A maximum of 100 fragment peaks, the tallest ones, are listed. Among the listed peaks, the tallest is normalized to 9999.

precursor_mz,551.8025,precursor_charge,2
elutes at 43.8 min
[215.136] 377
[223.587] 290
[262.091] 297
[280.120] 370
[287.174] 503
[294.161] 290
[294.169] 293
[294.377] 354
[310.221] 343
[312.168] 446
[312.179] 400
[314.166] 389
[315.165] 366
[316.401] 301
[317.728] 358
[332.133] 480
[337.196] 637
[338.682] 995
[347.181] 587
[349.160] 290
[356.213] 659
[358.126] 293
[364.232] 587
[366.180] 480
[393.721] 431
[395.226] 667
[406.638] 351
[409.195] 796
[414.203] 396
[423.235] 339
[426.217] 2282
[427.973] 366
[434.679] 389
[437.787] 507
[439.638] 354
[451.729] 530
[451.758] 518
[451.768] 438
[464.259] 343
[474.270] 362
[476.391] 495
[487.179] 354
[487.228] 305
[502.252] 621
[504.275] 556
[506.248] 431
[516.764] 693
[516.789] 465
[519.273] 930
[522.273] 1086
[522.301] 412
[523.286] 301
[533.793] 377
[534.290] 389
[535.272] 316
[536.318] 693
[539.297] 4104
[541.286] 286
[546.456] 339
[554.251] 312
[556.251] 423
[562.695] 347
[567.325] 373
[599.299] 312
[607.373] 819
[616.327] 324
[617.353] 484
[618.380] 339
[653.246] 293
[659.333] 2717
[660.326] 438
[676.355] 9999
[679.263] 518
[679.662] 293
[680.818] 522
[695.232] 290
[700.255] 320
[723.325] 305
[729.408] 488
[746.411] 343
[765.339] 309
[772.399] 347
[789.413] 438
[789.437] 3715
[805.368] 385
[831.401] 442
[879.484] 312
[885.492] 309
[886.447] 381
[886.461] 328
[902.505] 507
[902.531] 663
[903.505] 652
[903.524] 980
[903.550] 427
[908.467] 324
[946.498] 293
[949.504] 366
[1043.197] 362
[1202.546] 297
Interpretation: AELIHLNHR, 0.99
Modified residues: none
Calculated monoisotopic mass: 1101.6043 Da
Share of listed intensity explained: 47%
Backbone bonds with an ion: 6 of 8
Neutral mass: 1101.590 Da
Order not fixed by the main ion series: A1-E2, H8-R9
What each peak is: 312.179 y(2)+, 314.166 b(3)+, 338.682 y(5)++, 356.213 ELI internal, 364.232 LIH internal, 395.226 y(6)++, 409.195 y(3)-NH3+, 426.217 y(3)+, 451.768 y(7)++, 522.273 y(4)-NH3+, 539.297 y(4)+, 659.333 y(5)-NH3+, 676.355 y(5)+, 772.399 y(6)-NH3+, 789.437 y(6)+, 885.492 y(7)-NH3+, 902.531 y(7)+

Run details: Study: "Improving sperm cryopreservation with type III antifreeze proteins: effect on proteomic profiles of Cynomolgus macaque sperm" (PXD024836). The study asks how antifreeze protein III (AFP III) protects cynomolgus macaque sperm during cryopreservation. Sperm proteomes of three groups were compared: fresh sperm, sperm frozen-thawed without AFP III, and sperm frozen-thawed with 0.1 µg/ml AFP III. Experimental condition: organism: Macaca fascicularis; material: sperm. Enzymatic digestion was performed using trypsin. The instrument was timsTOF Pro.